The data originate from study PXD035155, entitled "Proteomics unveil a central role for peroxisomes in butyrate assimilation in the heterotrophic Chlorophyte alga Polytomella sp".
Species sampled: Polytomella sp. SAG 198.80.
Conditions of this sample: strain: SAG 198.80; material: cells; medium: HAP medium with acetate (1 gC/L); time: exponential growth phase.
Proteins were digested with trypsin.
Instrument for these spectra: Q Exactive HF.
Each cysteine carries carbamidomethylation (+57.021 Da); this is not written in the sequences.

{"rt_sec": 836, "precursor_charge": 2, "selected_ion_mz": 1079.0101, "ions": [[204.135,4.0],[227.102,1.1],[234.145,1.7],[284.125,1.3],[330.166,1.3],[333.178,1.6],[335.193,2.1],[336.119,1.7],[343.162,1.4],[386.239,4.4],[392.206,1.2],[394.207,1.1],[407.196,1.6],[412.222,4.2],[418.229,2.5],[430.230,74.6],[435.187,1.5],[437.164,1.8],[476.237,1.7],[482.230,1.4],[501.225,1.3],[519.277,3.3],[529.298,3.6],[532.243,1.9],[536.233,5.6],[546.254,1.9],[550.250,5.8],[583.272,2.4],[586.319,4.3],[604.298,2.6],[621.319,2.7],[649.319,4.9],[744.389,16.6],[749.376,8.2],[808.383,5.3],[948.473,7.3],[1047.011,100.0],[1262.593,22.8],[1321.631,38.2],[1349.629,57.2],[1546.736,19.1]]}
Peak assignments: 234.15 [y2 +SK], 335.19 [y3 +T], 482.23 [y4 +M[+15.9949]], 583.27 [y5 +T], 808.38 [y8 +PGA], 948.47 [b8], 1262.59 [b11 +GEQ], 1349.63 [b12 +S], 418.23 [y4-CH4SO], 519.28 [y5-CH4SO], 744.39 [y8-CH4SO], 546.25 [b5-H2O], 1321.63 [a12], 1047.01 [parent-CH4SO++], 336.12 [M[+15.9949]TS internal]
Plausible peptides: {"VFDTTLRDGEQSPGATM[+15.9949]TSK": 0.90}
Mods: oxidation on M17 | Calculated mass: 2156.0056 Da | Explained intensity: 62% | Backbone bonds with an ion: 7 of 19 | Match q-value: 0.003 | Measured neutral mass: 2156.006 Da | Order not shown by the fragments: V1-D8, G9-Q11, P13-A15, S19-K20